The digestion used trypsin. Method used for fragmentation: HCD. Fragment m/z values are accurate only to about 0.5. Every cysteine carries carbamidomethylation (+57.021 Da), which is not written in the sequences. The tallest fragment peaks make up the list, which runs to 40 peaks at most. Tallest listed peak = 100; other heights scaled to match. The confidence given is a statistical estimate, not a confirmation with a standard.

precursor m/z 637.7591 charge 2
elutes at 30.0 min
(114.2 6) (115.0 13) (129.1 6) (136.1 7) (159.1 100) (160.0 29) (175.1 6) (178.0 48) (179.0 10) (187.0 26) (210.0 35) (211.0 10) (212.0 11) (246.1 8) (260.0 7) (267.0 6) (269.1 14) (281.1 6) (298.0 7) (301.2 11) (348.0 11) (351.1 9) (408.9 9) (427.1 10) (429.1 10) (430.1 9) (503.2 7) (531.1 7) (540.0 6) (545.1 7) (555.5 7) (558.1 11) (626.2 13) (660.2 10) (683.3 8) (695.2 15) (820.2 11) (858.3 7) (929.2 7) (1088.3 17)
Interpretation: SVDDYHECHL - almost certain
PTMs: only the fixed ones
Calculated mass: 1273.5034 Da
Explained intensity: 45%
Cleavages seen: 6 of 9
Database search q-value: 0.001
Cleavage: one end was not made by the enzyme
Explained peaks: {"a2": 159.1, "b2": 187.0, "y8": 1088.3, "y5": 695.2, "y2": 269.1, "y1-NH3": 115.0, "y5^2": 348.0, "y4": 558.1, "y3": 429.1, "immonium Y": 136.1, "y8^2": 545.1, "y6": 858.3, "y1-H2O": 114.2, "y4-H2O": 540.0}